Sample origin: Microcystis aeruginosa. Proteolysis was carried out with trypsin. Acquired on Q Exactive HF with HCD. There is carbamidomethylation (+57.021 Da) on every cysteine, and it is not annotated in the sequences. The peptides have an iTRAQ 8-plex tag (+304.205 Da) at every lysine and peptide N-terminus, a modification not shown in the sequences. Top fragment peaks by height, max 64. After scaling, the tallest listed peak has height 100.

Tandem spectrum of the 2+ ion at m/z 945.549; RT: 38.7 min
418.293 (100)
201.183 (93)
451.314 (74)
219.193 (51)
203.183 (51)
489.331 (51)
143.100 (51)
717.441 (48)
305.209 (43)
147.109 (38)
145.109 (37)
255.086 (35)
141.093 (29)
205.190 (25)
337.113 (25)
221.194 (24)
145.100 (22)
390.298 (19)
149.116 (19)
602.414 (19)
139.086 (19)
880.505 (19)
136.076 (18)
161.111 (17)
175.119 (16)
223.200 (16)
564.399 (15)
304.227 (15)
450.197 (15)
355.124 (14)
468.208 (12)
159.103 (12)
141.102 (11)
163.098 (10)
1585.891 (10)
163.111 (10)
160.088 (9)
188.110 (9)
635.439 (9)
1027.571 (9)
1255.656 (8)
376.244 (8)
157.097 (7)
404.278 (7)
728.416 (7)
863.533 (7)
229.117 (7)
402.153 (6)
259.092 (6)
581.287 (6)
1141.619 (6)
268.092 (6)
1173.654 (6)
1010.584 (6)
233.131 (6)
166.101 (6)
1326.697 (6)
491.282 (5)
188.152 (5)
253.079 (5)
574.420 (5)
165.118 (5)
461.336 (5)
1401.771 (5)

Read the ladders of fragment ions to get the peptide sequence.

The precursor is at m/z 945.549, its charge is 2+, and its neutral mass is 1889.083 Da.

y ions in order from the C-terminus, measured from water plus a proton (19.018):
y1 451.314: +432.296 = K(+304.21)
y2 564.399: +113.085 = L/I
y3 635.439: +71.040 = A
y5 863.533: +228.094 = tentatively D + L/I, or E + V, or M + P, or N + N, order unknown
y6 1010.584: +147.051 = F
y7 1173.654: +163.070 = Y
y9 1401.771: +228.117 = tentatively D + L/I, or E + V, order unknown
Delta (MH+ - last y): 488.32 = tentatively A + L/I, after taking off the terminal +304.21, order unknown

b series from the N-terminal end, starting value H+ (1.007):
b1 418.293: +417.286 = L/I with the terminal +304.21
b2 489.331: +71.038 = A
b3 602.414: +113.083 = L/I
b4 717.441: +115.027 = D
b5 880.505: +163.064 = Y
b6 1027.571: +147.066 = F
b7 1141.619: +114.048 = N
b8 1255.656: +114.037 = N
b9 1326.697: +71.041 = A
MH+ - H2O - last b ion: 545.38 = tentatively K(+304.21) + L/I, order unknown

LALDYFNNALK is the matched peptide, and its calculated mass is 1889.087 Da. Caveat: nothing in these steps tells L from I.

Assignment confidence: 0.99
Matched peaks:
| m/z | ion |
|---|---|
| 418.29 | b1 |
| 451.31 | y1 |
| 489.33 | b2 |
| 717.44 | b4 |
| 305.21 | cleaved tag |
| 390.30 | a1 |
| 602.41 | b3 |
| 880.51 | b5 |
| 136.08 | Y immonium |
| 564.40 | y2 |
| 635.44 | y3 |
| 1027.57 | b6 |
| 1255.66 | b8 |
| 863.53 | y5 |
| 1141.62 | b7 |
| 1173.65 | y7 |
| 1010.58 | y6 |
| 1326.70 | b9 |
| 574.42 | a3 |
| 461.34 | a2 |
| 1401.77 | y9 |